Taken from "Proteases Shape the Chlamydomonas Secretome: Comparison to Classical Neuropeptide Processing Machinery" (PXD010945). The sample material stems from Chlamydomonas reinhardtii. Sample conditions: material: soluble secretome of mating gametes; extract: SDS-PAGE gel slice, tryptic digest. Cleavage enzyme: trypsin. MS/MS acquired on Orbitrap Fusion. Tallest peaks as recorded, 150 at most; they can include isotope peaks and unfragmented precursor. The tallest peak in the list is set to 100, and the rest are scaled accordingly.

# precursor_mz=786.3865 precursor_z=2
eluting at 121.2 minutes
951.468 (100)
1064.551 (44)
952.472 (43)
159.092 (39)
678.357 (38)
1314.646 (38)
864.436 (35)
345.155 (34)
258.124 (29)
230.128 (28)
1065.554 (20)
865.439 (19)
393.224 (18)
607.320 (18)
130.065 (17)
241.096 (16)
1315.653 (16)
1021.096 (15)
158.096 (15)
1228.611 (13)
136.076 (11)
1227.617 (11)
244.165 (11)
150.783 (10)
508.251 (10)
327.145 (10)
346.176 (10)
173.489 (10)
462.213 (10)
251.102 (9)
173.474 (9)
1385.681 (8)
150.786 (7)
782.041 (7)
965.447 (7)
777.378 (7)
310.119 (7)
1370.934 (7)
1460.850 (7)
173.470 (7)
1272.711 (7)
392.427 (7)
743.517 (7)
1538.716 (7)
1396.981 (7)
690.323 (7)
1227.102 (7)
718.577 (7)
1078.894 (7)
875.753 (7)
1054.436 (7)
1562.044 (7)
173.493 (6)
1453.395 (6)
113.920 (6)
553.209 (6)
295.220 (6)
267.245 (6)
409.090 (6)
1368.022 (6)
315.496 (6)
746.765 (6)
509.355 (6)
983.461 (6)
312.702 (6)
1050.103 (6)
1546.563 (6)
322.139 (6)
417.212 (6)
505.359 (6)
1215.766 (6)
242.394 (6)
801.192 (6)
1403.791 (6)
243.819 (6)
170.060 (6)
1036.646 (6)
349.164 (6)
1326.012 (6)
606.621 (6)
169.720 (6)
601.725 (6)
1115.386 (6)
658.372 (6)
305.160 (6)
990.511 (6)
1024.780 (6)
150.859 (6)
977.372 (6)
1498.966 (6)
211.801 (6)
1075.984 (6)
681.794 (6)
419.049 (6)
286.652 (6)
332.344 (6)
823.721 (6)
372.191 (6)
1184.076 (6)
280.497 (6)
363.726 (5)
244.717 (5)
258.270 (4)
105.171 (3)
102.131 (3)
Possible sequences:
1. WASYLSWAVDAFR (secure, 99%)
PTMs: none | Calculated monoisotopic mass: 1570.7569 Da | Bonds covered: 10 of 12 | Precursor neutral mass: 1570.758 Da
Explained peaks:
136.08,imm Y
159.09,imm W
230.13,a2
251.10,int SY
258.12,b2
305.16,y2-NH3
322.14,int ASY
327.15,b3-H2O
345.16,b3
393.22,y3
508.25,y4
607.32,y5
678.36,y6
690.32,b6-H2O
777.38,precursor-H2O++
864.44,y7
865.44,y7 M+1
951.47,y8
952.47,y8 M+1
965.45,b8
1064.55,y9
1065.55,y9 M+1
1314.65,y11
1315.65,y11 M+1
1385.68,y12